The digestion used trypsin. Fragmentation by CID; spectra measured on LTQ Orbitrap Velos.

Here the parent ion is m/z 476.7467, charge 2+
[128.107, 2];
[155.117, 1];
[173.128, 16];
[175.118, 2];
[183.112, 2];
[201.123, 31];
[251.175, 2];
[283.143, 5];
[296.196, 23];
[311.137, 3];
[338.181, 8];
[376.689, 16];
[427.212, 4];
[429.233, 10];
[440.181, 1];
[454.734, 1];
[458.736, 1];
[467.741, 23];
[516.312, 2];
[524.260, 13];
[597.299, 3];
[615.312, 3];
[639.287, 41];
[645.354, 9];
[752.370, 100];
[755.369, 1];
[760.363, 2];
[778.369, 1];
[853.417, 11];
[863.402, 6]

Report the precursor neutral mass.
The value is 951.479 Da, the product of (m/z − 1.00728) and 2.

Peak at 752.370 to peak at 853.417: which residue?
They sit 101.047 apart, and that matches threonine (T) (residue mass 101.048).

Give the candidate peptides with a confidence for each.
VTIDWYR - very strong

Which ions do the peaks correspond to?
a2 173.128; y1 175.118; b2-H2O 183.112; b2 201.123; b3-H2O 296.196; y2 338.181; y5^2+ 376.689; y6^2+ 427.212; b4 429.233; prec-H2O^2+ 467.741; y3 524.260; b5-H2O 597.299; b5 615.312; y4 639.287; y5 752.370; b6-H2O 760.363; b6 778.369; y6 853.417

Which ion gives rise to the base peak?
The signal at m/z 752.370 corresponds to y5, namely the last 5 residues (IDWYR), charge 1+.

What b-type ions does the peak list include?
b2, b4, b5 and b6.

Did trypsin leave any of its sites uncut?
Missed sites: 0.